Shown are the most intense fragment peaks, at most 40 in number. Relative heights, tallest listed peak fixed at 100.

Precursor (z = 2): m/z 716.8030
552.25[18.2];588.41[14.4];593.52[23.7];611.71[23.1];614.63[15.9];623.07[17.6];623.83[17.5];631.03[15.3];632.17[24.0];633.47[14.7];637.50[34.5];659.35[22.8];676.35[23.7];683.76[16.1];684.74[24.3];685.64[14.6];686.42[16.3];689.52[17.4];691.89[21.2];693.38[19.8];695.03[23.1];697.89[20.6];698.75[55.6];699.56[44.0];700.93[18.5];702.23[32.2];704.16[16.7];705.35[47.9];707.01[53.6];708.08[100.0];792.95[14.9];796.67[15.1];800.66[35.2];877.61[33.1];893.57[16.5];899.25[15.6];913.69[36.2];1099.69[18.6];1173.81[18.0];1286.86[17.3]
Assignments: {"b6": 633.47, "y5": 637.50, "precursor-H2O^2": 708.08, "b7": 796.67, "y6": 800.66, "b8-H2O": 893.57, "y7": 913.69, "y9": 1099.69}
Shortlist: {"ADM[Oxidation]GELYDM[Oxidation]DIK": 0.99}
Modifications: oxidation on M3 and oxidation on M9
Chemical formula: C59H93N13O24S2
Error: +1.2 ppm
Backbone bonds with an ion: 4 of 11
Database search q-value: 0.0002
Protein match: Glycosyltransferase in CAZY family GT24 (GT24A1, D8T892)
Protein's organism: Selaginella moellendorffii
Precursor neutral mass: 1431.591 Da
Stretches of unproven order: A1-M3, G4-E5, D8-K12

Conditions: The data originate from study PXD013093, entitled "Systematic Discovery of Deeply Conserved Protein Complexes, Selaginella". The specimen is from Selaginella moellendorffii. Sample conditions: run type: fraction series; material: green tissue; extract: native protein extract, size exclusion chromatography; fraction: SEC fraction 12. The enzyme used for digestion was trypsin. The instrument was Orbitrap Fusion Lumos. Expect fragment mass errors of up to 0.5 m/z.